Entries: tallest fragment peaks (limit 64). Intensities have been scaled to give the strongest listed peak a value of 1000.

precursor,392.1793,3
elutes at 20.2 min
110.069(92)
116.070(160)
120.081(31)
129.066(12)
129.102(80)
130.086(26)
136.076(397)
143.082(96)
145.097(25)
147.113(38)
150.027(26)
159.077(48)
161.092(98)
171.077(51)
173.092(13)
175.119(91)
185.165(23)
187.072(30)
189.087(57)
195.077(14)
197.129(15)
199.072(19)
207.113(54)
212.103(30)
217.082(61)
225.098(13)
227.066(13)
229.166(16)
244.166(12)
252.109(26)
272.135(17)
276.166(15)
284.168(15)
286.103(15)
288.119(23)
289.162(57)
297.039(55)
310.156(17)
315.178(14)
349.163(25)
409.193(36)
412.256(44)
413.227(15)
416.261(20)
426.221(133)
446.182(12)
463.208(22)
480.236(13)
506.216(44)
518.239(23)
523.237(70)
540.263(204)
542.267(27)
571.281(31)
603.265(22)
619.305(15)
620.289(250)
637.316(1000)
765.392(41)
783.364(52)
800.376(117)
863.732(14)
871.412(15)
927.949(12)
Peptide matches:
  STDAYPNHNR: 99%
Formula: C48H71N17O18
Error: -0.2 ppm
Explained intensity: 69%
Backbone bonds with an ion: 8 of 9
Cleavage: one end was not made by the enzyme
Peaks accounted for: y5 637.316 | imm Y 136.076 | y5-NH3 620.289 | y4 540.263 | y3 426.221 | y6 800.376 | a2 161.092 | y1 175.119 | y4-NH3 523.237 | int TD 217.082 | b2 189.087 | y2 289.162 | b2-H2O 171.077 | int DA-CO 159.077 | y3-NH3 409.193 | int PN 212.103 | int DA 187.072 | int NH 252.109 | int PNH 349.163 | int TDA 288.119 | int TD-H2O 199.072 | y2-NH3 272.135 | b3-H2O 286.103 | y7 871.412

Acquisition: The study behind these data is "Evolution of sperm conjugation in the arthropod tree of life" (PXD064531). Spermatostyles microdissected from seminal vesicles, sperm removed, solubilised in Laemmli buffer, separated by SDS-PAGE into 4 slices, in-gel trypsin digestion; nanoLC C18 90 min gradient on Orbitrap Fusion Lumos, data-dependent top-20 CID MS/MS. The sample: organism: Cuerna striata; material: spermatostyles (pooled from several males); extract: SDS-PAGE gel slice, in-gel tryptic digest; fraction: gel slice 3. The protein sample was treated with trypsin for digestion. MS instrument: Orbitrap Fusion Lumos.